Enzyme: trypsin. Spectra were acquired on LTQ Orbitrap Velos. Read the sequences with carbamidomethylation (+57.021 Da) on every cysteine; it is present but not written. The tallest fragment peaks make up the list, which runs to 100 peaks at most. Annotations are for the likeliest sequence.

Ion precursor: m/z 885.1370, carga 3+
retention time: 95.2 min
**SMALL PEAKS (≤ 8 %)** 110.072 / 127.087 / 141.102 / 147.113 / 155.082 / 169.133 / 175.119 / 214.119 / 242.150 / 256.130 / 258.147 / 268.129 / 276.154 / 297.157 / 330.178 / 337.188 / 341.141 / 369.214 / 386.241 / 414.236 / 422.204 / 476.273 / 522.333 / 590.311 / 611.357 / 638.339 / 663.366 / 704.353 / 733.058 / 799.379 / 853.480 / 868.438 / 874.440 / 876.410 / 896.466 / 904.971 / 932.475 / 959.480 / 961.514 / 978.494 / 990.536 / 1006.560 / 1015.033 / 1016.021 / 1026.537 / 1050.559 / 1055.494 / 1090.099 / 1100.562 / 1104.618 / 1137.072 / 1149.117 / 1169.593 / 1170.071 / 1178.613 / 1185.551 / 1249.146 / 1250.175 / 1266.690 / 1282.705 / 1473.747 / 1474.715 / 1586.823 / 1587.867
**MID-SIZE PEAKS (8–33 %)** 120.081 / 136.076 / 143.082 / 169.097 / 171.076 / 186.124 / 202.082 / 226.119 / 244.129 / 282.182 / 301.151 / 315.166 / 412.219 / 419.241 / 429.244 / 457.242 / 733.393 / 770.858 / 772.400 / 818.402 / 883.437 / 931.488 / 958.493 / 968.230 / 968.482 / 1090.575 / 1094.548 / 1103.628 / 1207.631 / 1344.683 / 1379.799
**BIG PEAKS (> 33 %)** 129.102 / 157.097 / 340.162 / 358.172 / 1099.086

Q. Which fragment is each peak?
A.
y1	147.11
y2	276.15
y4	476.27
y5	590.31
y6	704.35
y7	818.40
y8	931.49
y9	1094.55
y10	1207.63
y11	1344.68
y12	1473.75
y13	1586.82
y16 2+	958.49
y17 2+	1015.03
y18 2+	1050.56
y19 2+	1099.09
y22 2+	1249.15
b1	157.10
b2	244.13
b3	358.17
b4	457.24
y2-H2O	258.15
y19-NH3 2+	1090.58
b2-H2O	226.12
b3-H2O	340.16
b3-NH3	341.14
a1	129.10
a3	330.18
a4	429.24
PA-CO internal	141.10
PA internal	169.10
NV-CO internal	186.12
SN internal	202.08
NV internal	214.12
PAI internal	282.18
ISN-H2O internal	297.16
SNV internal	301.15
ISN internal	315.17
PAIS internal	369.21
immonium H	110.07
immonium Y	136.08

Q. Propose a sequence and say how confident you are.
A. [Carbamyl]-ISNVPAISNKLEHLYLNNNSIEK, 0.90

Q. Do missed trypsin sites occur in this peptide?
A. The missed-cleavage count is 1, with no cut after K10.

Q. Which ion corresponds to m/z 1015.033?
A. The peak at m/z 1015.033 belongs to y17 2+, i.e. the last 17 residues (ISNKLEHLYLNNNSIEK), charge 2+.

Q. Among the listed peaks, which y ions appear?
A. y1, y2, y4, y5, y6, y7, y8, y9, y10, y11, y12, y13, y16, y17, y18, y19 and y22.